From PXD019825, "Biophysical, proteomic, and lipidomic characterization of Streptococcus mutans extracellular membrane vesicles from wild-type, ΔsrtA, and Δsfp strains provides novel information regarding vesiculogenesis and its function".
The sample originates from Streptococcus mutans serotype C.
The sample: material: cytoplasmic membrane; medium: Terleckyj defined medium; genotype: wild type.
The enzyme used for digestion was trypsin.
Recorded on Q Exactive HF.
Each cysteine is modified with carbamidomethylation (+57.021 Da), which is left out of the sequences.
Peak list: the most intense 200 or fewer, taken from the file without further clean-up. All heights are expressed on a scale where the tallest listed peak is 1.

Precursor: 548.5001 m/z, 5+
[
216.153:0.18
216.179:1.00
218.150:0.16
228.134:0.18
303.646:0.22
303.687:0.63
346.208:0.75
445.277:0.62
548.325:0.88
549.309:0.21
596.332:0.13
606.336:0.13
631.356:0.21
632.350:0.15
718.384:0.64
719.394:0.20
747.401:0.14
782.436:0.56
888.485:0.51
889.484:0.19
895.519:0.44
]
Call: GLIKPGDTIVEPTSGNTGIGLSWVGAAK
Reliability: probable, 90%
PTMs: none
Molecular formula: C122H200N32O39
Explained intensity: 55%
From protein: Cysteine synthase (cysK, A0AAX1JZP6)
Residues: 60-87
Species: Streptococcus mutans
Order not fixed by the main ion series: G1-T8, V10-I19, G20-L21, G25-A26, A27-K28
Peak assignments: [(218.150, "y2"), (346.208, "y4"), (445.277, "y5"), (631.356, "y6"), (718.384, "y7"), (888.485, "y9"), (782.436, "b8"), (895.519, "b9"), (228.134, "int GIG"), (719.394, "y7 iso1"), (889.484, "y9 iso1")]